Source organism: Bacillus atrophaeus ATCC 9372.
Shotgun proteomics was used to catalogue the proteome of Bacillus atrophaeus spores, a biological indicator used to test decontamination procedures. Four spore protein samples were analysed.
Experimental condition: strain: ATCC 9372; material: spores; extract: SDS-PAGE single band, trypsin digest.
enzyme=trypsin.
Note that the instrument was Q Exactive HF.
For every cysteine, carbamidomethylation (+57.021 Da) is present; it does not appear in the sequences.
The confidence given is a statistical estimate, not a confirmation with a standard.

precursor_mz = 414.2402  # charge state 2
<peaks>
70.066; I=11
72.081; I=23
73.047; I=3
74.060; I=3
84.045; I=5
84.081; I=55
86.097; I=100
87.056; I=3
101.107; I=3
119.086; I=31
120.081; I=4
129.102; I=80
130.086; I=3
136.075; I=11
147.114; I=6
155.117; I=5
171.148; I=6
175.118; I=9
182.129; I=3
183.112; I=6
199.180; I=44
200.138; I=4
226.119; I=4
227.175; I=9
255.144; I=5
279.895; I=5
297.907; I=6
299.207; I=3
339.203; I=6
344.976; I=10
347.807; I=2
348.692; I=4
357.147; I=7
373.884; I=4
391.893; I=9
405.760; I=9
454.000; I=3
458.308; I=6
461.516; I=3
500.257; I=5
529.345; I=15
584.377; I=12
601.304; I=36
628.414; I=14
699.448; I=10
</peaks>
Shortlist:
1. LLTNNPR (probable, 90%)
Mods: none
Molecular formula: C35H62N12O11
Calculated monoisotopic mass: 826.4661 Da
Precursor mass error: -0.3 ppm
Share of listed intensity explained: 38%
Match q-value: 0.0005
Measured neutral mass: 826.466 Da
Order not fixed by the main ion series: N4-P6
Fragment assignments:
86.10	immonium L/I
199.18	a2
601.30	y5
70.07	immonium P
175.12	y1
227.18	b2
500.26	y4
255.14	y2-NH3
348.69	y6-H2O^2+
87.06	immonium N
74.06	immonium T
Probable co-eluting peptide: KAVAVALR/2 at m/z 414.28, with b2 200.14, b3 299.21, y4 458.31, y5 529.35, y6 628.41, y7 699.45